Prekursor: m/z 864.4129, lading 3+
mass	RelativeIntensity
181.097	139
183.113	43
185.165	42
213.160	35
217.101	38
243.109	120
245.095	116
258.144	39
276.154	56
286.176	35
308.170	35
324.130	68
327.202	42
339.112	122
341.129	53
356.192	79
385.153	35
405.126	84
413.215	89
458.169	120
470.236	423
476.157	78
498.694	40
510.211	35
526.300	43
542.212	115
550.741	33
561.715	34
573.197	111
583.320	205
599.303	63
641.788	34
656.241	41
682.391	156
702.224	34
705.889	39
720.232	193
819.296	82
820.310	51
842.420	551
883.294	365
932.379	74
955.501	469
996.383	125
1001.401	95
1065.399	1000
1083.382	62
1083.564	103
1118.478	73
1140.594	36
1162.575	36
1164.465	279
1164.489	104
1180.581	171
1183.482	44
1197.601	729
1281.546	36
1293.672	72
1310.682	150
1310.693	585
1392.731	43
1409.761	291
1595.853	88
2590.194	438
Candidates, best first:
1. M(ox)PC(cam)AEDYLSVVLNQLC(cam)VLH(cam)EK (0.70)
Observed mass: 2590.217 Da
Assigned peaks: {"b9-H2O": 1065.399, "y9": 1197.601, "y10": 1310.693, "y6": 842.420, "y7": 955.501, "y3": 470.236, "b7": 883.294, "y11": 1409.761, "b10-H2O": 1164.465, "y4": 583.320, "b6": 720.232, "y9-NH3": 1180.581, "y5": 682.391, "b2-CH4SO": 181.097, "b8": 996.383, "PC(cam)AE internal": 458.169, "NQ internal": 243.109, "b2": 245.095, "PC(cam)AED internal": 573.197, "y8": 1083.564, "y13": 1595.853, "b3": 405.126, "b7-CH4SO": 819.296, "LNQ internal": 356.192, "b4": 476.157, "b8-CH4SO": 932.379, "b10-CH4SO": 1118.478, "y10-NH3": 1293.672, "H(cam)E internal": 324.130, "y9 2+": 599.303, "y2": 276.154, "b3-CH4SO": 341.129, "y11-NH3": 1392.731, "VL-CO internal": 185.165, "VLN internal": 327.202, "y2-H2O": 258.144, "a2": 217.101, "b11": 1281.546, "SVV internal": 286.176, "VL internal": 213.160, "LH(cam) internal": 308.170, "b6-H2O": 702.224}

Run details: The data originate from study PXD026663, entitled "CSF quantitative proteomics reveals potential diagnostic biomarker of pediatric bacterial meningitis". Biological source: Homo sapiens. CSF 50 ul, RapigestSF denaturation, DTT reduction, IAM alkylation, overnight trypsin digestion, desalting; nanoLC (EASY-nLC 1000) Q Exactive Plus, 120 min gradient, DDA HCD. The enzyme used for digestion was trypsin. The peak lists were processed by MaxQuant, which moves fragments of known charge to their 1+ m/z.